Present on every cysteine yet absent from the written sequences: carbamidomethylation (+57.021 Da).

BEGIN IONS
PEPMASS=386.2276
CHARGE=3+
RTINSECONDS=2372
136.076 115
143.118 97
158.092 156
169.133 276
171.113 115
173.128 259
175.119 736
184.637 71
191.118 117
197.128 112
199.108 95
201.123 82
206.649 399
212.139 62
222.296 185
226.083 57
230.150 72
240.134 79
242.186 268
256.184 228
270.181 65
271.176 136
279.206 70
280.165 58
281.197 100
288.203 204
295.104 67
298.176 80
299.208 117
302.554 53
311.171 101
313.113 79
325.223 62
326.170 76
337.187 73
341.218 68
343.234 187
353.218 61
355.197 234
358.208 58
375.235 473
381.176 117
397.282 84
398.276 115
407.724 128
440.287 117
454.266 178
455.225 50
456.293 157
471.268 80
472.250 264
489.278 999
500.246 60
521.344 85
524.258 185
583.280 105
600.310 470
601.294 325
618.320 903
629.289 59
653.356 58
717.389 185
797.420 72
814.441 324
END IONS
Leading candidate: LKTPVENSLR, probability 0.99
Modified residues: none
Chemical formula: C50H89N15O16
Monoisotopic mass: 1155.6612 Da
Precursor mass error: -0.2 ppm
Cleavages seen: 8 of 9
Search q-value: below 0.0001
Order not fixed by the main ion series: L1-K2
Fragment assignments: 175.12: y1, 288.20: y2, 375.24: y3, 489.28: y4, 618.32: y5, 717.39: y6, 814.44: y7, 407.72: y7 2+, 242.19: b2, 343.23: b3, 440.29: b4, 270.18: b5 2+, 158.09: y1-NH3, 271.18: y2-NH3, 358.21: y3-NH3, 471.27: y4-H2O, 472.25: y4-NH3, 600.31: y5-H2O, 601.29: y5-NH3, 797.42: y7-NH3, 325.22: b3-H2O, 521.34: b5-H2O, 169.13: int PV-CO, 171.11: int TP-CO, 173.13: int SL-CO, 197.13: int PV, 199.11: int TP, 201.12: int SL, 212.14: int KT-H2O, 230.15: int KT, 280.17: int TPV-H2O, 298.18: int TPV, 326.17: int PVE

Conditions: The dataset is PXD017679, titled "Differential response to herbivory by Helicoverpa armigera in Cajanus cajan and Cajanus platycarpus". Derived from Cajanus cajan. Leaf proteomes of pod borer susceptible Cajanus cajan and resistant wild relative Cajanus platycarpus are compared after Helicoverpa armigera herbivory. The design likely includes control and herbivore-fed leaves at time points such as 96 h. Sample conditions: material: leaf. For digestion, trypsin was used. Spectra were acquired on Q Exactive HF.